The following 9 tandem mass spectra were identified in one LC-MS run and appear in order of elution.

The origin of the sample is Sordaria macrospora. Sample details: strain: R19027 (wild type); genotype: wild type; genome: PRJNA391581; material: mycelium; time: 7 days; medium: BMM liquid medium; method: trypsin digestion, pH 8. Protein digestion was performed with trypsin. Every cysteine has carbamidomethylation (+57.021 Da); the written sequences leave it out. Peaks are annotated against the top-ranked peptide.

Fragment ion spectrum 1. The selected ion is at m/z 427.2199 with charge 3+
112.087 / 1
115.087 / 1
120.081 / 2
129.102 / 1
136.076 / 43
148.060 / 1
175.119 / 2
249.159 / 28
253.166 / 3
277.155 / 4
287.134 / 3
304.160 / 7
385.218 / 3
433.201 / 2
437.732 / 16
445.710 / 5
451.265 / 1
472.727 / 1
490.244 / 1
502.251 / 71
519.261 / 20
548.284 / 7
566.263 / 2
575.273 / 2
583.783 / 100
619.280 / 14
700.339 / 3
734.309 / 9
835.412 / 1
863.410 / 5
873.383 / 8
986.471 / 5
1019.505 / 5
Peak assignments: y(1) at 148.060; y(2) at 304.160; y(3) at 433.201; y(4) at 619.280; y(5) at 734.309; y(6) 2+ at 445.710; y(7) 2+ at 502.251; y(8) 2+ at 583.783; b(2) at 277.155; y(2)-NH3 at 287.134; y(6)-NH3 at 873.383; y(7)-NH3 at 986.471; y(8)-NH3 2+ at 575.273; a(2) at 249.159; int(IRD) at 385.218; int(YIRD) at 548.284; imm. R-NH3 at 112.087; imm. Y at 136.076
Matches:
1. LYIRDWERE - very strong, 99%
Precursor error: +1.7 ppm
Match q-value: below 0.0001
Source protein: MEK2 (mek2, A0A8S8ZHY0)
Observed mass: 1278.638 Da

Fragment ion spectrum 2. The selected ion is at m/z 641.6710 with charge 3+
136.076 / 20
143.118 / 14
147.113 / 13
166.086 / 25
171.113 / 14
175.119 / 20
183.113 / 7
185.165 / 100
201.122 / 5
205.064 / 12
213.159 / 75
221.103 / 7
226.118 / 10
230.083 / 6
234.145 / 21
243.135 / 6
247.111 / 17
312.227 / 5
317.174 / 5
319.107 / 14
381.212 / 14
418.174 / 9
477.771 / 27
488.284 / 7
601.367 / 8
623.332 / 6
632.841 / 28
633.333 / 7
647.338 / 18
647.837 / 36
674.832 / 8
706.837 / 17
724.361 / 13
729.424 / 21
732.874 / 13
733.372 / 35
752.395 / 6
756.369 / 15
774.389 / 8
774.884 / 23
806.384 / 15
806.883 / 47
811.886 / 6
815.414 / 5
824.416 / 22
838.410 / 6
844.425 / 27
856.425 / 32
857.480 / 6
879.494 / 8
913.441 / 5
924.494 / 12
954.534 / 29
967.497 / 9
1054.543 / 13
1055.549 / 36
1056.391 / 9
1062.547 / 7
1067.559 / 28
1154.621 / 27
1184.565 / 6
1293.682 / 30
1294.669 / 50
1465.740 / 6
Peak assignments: y(1) at 147.113; y(2) at 234.145; y(3) at 381.212; y(5) at 623.332; y(7) at 879.494; y(9) at 1067.559; y(11) at 1293.682; y(11) 2+ at 647.338; y(13) 2+ at 732.874; y(14) 2+ at 806.384; b(2) at 213.159; b(3) at 312.227; b(8) at 856.425; y(13)-NH3 2+ at 724.361; y(14)-CH4SO 2+ at 774.389; b(8)-H2O at 838.410; b(13)-NH3 2+ at 706.837; a(2) at 185.165; int(M(+15.99)GN) at 319.107; int(VM(+15.99)GN) at 418.174
Matches:
1. VLVM(+15.99)GNPESTKQELFSK - very strong, 99%
Precursor error: +4.8 ppm
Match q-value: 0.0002
Source protein: Uncharacterized protein (SMACR_08935, A0A8S8ZPW9)
Observed mass: 1921.991 Da

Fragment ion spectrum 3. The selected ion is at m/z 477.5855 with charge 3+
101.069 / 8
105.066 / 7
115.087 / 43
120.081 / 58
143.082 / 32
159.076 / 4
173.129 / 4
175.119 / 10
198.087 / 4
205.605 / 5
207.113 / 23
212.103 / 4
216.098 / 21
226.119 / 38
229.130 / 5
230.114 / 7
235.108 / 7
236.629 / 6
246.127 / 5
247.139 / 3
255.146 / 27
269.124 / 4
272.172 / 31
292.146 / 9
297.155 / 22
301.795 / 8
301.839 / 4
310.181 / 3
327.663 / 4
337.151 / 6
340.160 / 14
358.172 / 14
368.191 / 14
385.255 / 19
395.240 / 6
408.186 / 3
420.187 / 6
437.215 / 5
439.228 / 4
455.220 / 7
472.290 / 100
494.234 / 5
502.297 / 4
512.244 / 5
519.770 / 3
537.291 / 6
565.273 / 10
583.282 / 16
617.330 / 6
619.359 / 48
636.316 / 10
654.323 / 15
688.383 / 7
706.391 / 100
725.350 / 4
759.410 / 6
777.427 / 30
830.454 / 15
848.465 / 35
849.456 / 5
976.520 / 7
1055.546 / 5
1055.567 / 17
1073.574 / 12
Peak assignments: y(1) at 175.119; y(2) at 272.172; y(3) at 385.255; y(4) at 472.290; y(5) at 619.359; y(5) 2+ at 310.181; y(6) at 706.391; y(7) at 777.427; y(8) at 848.465; y(9) at 976.520; y(10) at 1073.574; y(10) 2+ at 537.291; b(2) at 143.082; b(3) at 230.114; b(4) at 358.172; b(5) at 455.220; b(6) at 583.282; b(7) at 654.323; b(8) at 725.350; y(2)-NH3 at 255.146; y(6)-H2O at 688.383; y(7)-H2O at 759.410; y(8)-H2O at 830.454; y(10)-H2O at 1055.567; b(3)-H2O at 212.103; b(4)-H2O at 340.160; b(5)-H2O at 437.215; b(6)-H2O at 565.273; b(7)-H2O at 636.316; a(2) at 115.087; int(AS) at 159.076; int(SQ-H2O) at 198.087; int(SF-CO) at 207.113; int(SQ) at 216.098; int(QP) at 226.119; int(SF) at 235.108; int(PQA) at 297.155; int(PQAA) at 368.191; imm. Q at 101.069; imm. F at 120.081
Matches:
1. AASQPQAASFSLPR - very strong, 99%
Precursor error: +2.3 ppm
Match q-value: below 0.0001
Source protein: Protein transport protein SEC31 (SMACR_06728, A0A8S8ZL78)
Observed mass: 1429.735 Da

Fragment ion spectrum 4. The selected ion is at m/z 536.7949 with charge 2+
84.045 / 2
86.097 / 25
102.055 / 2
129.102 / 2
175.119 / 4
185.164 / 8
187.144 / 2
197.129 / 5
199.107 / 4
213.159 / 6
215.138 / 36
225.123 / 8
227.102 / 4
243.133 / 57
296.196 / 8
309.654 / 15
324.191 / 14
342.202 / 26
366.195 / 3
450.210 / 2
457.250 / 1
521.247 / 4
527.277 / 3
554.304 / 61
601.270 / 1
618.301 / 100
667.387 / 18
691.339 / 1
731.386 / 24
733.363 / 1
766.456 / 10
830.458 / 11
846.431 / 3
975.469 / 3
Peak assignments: y(1) at 175.119; y(3) at 450.210; y(4) at 521.247; y(5) at 618.301; y(5) 2+ at 309.654; y(6) at 731.386; y(6) 2+ at 366.195; y(7) at 830.458; b(2) at 243.133; b(3) at 342.202; y(4)-CH4SO at 457.250; y(5)-CH4SO at 554.304; y(5)-NH3 at 601.270; y(6)-CH4SO at 667.387; y(7)-CH4SO at 766.456; b(2)-H2O at 225.123; b(3)-H2O at 324.191; a(1) at 102.055; a(2) at 215.138; int(LV-CO) at 185.164; int(LV) at 213.159; imm. E-H2O at 84.045; imm. L/I at 86.097
Matches:
1. ELVLPAM(+15.99)QR - very strong, 99%
Precursor error: +0.5 ppm
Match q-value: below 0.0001
Source protein: Gamma interferon inducible lysosomal thiol reductase (SMACR_07058, A0A8S8ZDU8)
Observed mass: 1071.575 Da

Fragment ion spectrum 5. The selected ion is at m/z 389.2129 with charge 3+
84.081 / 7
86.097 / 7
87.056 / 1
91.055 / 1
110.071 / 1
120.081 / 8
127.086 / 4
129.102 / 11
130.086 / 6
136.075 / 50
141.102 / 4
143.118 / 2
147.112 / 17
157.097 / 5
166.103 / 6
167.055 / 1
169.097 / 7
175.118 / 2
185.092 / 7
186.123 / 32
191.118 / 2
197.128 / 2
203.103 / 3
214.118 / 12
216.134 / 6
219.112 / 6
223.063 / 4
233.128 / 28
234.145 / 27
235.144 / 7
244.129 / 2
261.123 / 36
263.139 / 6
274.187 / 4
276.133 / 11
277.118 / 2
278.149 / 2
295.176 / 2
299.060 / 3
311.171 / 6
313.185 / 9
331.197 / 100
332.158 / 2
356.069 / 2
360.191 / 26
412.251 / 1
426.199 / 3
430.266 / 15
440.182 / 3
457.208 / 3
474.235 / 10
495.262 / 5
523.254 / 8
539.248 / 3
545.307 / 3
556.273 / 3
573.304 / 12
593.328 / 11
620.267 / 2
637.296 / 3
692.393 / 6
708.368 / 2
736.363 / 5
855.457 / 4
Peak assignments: y(1) at 147.112; y(2) at 234.145; y(3) at 331.197; y(3) 2+ at 166.103; y(4) at 430.266; y(5) at 593.328; y(6) at 692.393; y(7) at 855.457; b(2) at 214.118; b(3) at 311.171; b(4) at 474.235; b(5) at 573.304; b(6) at 736.363; y(1)-H2O at 129.102; y(1)-NH3 at 130.086; y(2)-H2O at 216.134; y(3)-H2O at 313.185; y(3)-H2O 2+ at 157.097; y(4)-H2O at 412.251; b(4)-NH3 at 457.208; b(5)-NH3 at 556.273; a(1) at 87.056; a(2) at 186.123; a(5) at 545.307; a(6) at 708.368; int(PS) at 185.092; int(VP) at 197.128; int(PY-CO) at 233.128; int(YV-CO) at 235.144; int(PY) at 261.123; int(YV) at 263.139; int(VPY) at 360.191; int(YVY) at 426.199; int(PYVY) at 523.254; imm. K-NH3 at 84.081; imm. Y at 136.075
Matches:
1. NVPYVYVPSK - very strong, 99%
Precursor error: -0.9 ppm
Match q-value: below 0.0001
Source protein: H/ACA ribonucleoprotein complex subunit 2 (SMACR_04021, A0A8S8ZRG9)
Observed mass: 1164.617 Da

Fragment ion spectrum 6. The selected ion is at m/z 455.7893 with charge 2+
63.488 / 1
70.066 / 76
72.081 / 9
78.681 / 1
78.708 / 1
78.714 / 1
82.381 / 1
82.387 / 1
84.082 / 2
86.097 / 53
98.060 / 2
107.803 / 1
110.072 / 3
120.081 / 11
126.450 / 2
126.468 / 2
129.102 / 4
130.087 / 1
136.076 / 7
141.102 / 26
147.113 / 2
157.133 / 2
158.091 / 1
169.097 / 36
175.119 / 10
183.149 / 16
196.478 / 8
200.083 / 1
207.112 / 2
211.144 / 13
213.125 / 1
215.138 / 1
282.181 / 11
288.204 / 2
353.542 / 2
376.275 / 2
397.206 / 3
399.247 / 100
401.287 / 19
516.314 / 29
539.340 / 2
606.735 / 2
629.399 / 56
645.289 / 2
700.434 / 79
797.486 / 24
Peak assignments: y(1) at 175.119; y(2) at 288.204; y(3) at 401.287; y(4) at 516.314; y(5) at 629.399; y(6) at 700.434; y(7) at 797.486; y(7) 2+ at 399.247; b(2) at 211.144; b(3) at 282.181; y(1)-NH3 at 158.091; a(2) at 183.149; int(PA-CO) at 141.102; int(PA) at 169.097; int(PALD) at 397.206; imm. P at 70.066; imm. L/I at 86.097
Matches:
1. LPALDILR - very strong, 99%
Precursor error: -0.8 ppm
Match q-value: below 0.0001
Source protein: Uncharacterized protein (SMACR_01567, A0A8S9A1I9)
Observed mass: 909.564 Da

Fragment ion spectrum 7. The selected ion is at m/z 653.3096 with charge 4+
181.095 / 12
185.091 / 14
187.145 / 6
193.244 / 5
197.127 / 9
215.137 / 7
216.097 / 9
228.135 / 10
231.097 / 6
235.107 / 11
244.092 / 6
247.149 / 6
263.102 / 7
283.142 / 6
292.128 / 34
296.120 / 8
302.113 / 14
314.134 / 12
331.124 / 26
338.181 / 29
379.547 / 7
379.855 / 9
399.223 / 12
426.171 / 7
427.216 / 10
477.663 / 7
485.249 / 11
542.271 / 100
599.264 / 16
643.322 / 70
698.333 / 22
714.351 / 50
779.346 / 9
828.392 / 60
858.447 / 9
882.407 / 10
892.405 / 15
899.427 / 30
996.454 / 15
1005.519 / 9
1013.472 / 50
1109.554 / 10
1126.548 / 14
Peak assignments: y(2) at 338.181; y(3) at 485.249; y(4) at 542.271; y(5) at 643.322; y(6) at 714.351; y(7) at 828.392; y(8) at 899.427; y(9) at 1013.472; y(10) at 1126.548; b(2) at 231.097; y(8)-NH3 at 882.407; y(9)-NH3 at 996.454; y(10)-NH3 at 1109.554; b(3)-H2O at 314.134; b(4)-H2O at 427.216; b(6)-H2O at 599.264; b(7)-H2O at 698.333; int(TI-CO) at 187.145; int(TI-H2O) at 197.127; int(TI) at 215.137; int(SQ) at 216.097; int(LN) at 228.135; int(DF-CO) at 235.107; int(QD) at 244.092; int(DF) at 263.102; int(YQ) at 292.128; int(SQD) at 331.124
Matches:
1. ETTIDGVSQDFYQLNANATGFYR - strong, 90%
Precursor error: +2.3 ppm
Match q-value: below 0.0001
Source protein: Leukotriene A-4 hydrolase homolog (SMACR_09169, A0A8S9A0X3)
Observed mass: 2609.209 Da

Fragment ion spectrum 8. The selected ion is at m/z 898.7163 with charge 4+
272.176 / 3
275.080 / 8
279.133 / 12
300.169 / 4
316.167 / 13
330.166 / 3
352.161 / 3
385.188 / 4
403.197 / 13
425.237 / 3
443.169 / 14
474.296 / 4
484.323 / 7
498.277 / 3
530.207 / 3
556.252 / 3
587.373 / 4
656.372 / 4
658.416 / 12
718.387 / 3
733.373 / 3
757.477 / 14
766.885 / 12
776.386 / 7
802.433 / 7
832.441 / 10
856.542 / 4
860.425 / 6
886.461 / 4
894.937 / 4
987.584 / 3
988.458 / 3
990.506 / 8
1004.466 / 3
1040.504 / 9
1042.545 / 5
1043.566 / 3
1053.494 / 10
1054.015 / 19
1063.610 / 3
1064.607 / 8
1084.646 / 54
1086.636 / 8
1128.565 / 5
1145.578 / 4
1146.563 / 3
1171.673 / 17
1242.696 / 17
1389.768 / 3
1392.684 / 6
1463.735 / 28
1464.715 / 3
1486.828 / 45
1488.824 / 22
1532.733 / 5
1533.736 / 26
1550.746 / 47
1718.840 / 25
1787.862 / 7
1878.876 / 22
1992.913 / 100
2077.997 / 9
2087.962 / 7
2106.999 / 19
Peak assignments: y(4) at 474.296; y(5) at 587.373; y(6) at 658.416; y(7) at 757.477; y(8) at 856.542; y(9) at 987.584; y(10) at 1084.646; y(11) at 1171.673; y(12) at 1242.696; y(13) at 1389.768; y(14) at 1486.828; b(4) at 425.237; b(6) at 718.387; b(12) at 1392.684; b(13) at 1463.735; b(14) at 1550.746; b(16) at 1718.840; b(17) at 1878.876; b(18) at 1992.913; b(19) 2+ at 1053.494; b(14)-H2O at 1532.733; b(14)-NH3 at 1533.736; b(14)-H2O 2+ at 766.885; b(18)-NH3 2+ at 988.458; b(19)-H2O at 2087.962; int(CN) at 275.080; int(PFA) at 316.167; int(PFAS) at 403.197; int(PACN) at 443.169; int(PACNL) at 556.252
Matches:
1. VPIDHRPETSPYASPACNLPFASPMVVALDVLK - very strong, 99%
Precursor error: +2.7 ppm
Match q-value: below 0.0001
Source protein: Uncharacterized protein (SMACR_08204, A0A8S8ZES2)
Observed mass: 3590.836 Da

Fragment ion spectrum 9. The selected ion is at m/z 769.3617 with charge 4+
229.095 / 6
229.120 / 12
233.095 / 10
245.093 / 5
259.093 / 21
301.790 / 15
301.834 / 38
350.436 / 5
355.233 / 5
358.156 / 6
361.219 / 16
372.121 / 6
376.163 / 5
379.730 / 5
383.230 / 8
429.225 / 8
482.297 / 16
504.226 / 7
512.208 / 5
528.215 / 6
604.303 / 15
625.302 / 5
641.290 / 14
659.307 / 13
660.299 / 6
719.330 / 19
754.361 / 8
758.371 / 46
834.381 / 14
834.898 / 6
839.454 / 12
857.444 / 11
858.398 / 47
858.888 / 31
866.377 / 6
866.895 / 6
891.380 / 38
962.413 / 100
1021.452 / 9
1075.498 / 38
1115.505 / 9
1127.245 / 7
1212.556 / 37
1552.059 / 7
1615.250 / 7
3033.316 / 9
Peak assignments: y(3) at 361.219; y(5) at 604.303; y(6) at 719.330; y(8) at 891.380; y(9) at 962.413; y(10) at 1075.498; y(11) at 1212.556; y(15) 2+ at 858.398; b(6) at 659.307; b(7) at 758.371; b(8) at 857.444; b(5)-H2O at 528.215; b(6)-H2O at 641.290; int(VE) at 229.120; int(M(+15.99)P) at 245.093; int(EE) at 259.093; int(PTAI) at 383.230; int(PTAIV) at 482.297; int(PMFQ) at 504.226
Matches:
1. EM(+15.99)PTAIVVEEMIPMFQHLAGDDQDSVR - strong, 90%
Precursor error: -0.6 ppm
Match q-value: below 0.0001
Source protein: Protein phosphatase PP2A regulatory subunit A (SMACR_01919, A0A8S8ZHQ9)
Observed mass: 3073.418 Da